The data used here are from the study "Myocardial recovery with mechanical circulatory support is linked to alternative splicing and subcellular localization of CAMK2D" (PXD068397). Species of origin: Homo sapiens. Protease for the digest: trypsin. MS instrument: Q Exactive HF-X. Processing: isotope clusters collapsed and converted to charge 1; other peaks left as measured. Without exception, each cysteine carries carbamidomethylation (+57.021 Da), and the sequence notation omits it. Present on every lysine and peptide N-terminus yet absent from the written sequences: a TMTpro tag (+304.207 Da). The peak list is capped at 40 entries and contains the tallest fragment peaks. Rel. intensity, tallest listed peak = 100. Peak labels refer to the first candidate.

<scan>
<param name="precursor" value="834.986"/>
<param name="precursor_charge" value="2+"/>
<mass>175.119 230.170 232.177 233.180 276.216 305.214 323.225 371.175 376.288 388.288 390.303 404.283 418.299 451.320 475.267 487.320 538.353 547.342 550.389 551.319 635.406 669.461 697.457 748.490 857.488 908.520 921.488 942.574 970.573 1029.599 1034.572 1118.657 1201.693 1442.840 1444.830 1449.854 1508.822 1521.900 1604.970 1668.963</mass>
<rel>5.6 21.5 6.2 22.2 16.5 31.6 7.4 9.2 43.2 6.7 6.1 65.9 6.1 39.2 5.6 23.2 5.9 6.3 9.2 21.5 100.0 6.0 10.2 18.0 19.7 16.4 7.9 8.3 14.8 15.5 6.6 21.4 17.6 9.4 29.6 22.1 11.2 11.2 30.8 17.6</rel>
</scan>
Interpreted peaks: y1+ +K = 451.320 | y2+ +S = 538.353 | y3+ +P = 635.406 | y4+ +L = 748.490 | y5+ +C = 908.520 | y7+ +PI = 1118.657 | b1+ +V = 404.283 | b2+ +M[+15.9949] = 551.319 | b5+ +PIC = 921.488 | b6+ +L = 1034.572 | y8-CH4SO+ = 1201.693 | b2-CH4SO+ = 487.320 | b4-CH4SO+ = 697.457 | b5-CH4SO+ = 857.488 | b6-CH4SO+ = 970.573 | a1+ = 376.288 | parent+ = 1668.963 | internal PIC = 371.175 | tag ion = 305.214
ID: VM[+15.9949]PICLPSK
Match probability: 99%
Mods: oxidation on M2
Elemental formula: C62[13C]14H131N13[15N]4O19S2
Bond coverage: 7 of 8
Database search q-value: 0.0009
Observed mass: 1667.957 Da